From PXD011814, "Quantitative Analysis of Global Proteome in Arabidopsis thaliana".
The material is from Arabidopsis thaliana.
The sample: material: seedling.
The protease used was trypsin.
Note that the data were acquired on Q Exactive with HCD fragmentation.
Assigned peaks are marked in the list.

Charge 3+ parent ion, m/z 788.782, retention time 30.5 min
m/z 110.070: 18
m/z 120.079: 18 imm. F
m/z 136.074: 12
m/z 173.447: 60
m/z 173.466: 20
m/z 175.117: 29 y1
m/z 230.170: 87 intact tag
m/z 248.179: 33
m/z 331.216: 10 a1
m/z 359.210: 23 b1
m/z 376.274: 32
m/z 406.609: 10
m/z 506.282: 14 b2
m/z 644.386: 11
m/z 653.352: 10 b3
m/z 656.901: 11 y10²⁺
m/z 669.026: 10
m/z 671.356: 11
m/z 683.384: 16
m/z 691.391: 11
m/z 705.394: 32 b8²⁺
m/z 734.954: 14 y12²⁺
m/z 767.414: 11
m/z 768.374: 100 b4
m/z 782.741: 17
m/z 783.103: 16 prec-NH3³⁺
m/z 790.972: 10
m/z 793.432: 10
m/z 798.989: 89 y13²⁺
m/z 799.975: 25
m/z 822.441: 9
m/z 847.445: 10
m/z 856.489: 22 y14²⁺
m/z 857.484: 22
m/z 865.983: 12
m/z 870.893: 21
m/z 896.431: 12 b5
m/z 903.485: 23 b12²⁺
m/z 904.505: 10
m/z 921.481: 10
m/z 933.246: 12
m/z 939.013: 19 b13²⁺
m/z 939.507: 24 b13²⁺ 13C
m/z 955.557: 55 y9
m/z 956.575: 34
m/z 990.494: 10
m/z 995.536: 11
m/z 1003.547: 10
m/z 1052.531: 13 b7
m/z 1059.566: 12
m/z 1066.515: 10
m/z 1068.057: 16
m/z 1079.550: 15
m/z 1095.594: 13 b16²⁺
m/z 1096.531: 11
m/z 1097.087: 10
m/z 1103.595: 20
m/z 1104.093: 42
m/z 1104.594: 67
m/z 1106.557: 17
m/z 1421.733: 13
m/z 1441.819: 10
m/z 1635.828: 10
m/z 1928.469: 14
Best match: (tmt)-EFFN(deam)QGVK(tmt)PGELAIISR (prob. 99%)
Modifications: a TMT 6/10/11-plex tag on the N-terminus, deamidation on N4 and a TMT 6/10/11-plex tag on K8
Matched intensity: 46%
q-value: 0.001
Precursor neutral mass: 2363.324 Da
Residues whose order the peaks leave open: G6-V7, P9-L12, I14-S16